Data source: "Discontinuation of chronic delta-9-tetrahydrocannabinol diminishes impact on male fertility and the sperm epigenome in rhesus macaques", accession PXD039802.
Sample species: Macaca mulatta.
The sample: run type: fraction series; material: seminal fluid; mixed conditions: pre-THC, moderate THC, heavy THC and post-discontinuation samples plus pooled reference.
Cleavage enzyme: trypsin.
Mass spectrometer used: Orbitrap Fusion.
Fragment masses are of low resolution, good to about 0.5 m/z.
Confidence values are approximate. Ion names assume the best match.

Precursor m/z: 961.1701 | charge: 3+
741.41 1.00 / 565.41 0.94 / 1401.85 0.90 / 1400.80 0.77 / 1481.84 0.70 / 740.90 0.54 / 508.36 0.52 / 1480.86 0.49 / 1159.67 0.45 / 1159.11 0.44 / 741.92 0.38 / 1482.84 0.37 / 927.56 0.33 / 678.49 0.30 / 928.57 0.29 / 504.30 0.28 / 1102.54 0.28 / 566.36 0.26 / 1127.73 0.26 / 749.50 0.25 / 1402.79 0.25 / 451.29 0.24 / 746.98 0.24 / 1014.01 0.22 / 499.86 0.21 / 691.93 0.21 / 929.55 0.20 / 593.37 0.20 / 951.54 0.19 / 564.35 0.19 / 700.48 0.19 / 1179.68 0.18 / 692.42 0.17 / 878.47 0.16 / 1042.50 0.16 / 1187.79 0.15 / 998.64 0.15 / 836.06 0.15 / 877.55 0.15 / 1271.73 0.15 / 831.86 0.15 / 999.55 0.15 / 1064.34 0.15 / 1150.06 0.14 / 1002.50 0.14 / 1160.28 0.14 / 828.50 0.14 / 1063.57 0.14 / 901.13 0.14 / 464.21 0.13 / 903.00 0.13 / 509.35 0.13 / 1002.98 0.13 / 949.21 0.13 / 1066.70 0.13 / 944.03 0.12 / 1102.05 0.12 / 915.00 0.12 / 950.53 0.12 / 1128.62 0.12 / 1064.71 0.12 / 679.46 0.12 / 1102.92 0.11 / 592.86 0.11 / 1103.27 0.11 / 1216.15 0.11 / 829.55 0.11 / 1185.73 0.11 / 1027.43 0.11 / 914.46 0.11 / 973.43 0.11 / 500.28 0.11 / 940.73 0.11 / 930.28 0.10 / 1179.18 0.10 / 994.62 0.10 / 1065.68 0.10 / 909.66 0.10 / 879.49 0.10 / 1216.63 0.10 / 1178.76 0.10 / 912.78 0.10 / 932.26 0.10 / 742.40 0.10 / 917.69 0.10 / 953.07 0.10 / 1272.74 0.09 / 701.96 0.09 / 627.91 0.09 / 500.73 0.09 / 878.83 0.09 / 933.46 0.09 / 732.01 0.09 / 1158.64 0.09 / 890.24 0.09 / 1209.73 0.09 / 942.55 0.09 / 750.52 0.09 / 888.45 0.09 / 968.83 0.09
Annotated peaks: 451.29 (y1+); 508.36 (y2+); 565.41 (y3+); 678.49 (y4+); 749.50 (y5+); 878.47 (y6+); 1480.86 (y11+); 740.90 (y11++); 877.55 (y14++); 504.30 (b2+); 700.48 (b4+); 1185.73 (b9+); 1401.85 (b11+); 836.06 (b14++); 909.66 (b15++); 1002.50 (b16++); 1102.54 (b18++); 1159.11 (b19++); 1187.79 (b20++); 1216.15 (b21++); 692.42 (y10++ or b11-H2O++); 509.35 (y2+ M+1); 566.36 (y3+ M+1); 679.46 (y4+ M+1); 750.52 (y5+ M+1); 1402.79 (b11+ M+1)
Matches:
  [TMTpro]-AQPVQ[Deamidated]VAEGSEPDGFWEALGGK[TMTpro]: 35%
  anything else: 65%
Precursor neutral mass: 2880.488 Da